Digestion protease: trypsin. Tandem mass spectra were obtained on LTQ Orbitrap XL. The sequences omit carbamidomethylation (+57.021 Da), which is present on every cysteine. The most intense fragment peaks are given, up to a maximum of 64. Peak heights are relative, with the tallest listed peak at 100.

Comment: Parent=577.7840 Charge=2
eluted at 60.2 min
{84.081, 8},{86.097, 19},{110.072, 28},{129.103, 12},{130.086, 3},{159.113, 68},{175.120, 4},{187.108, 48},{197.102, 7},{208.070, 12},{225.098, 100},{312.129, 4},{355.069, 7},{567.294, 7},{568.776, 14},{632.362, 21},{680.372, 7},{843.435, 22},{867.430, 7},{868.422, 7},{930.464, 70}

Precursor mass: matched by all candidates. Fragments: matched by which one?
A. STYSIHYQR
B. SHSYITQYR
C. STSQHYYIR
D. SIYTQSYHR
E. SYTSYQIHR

B
Matched b and y fragment ions: 1 for A, 7 for B, 1 for C, 1 for D and 1 for E.

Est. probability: 0.99
Annotation: 86.10 (immonium L/I) | 110.07 (immonium H) | 175.12 (y1) | 197.10 (a2) | 225.10 (b2) | 312.13 (b3) | 567.29 (y4) | 568.78 (precursor-H2O 2+) | 680.37 (y5) | 843.44 (y6) | 930.46 (y7)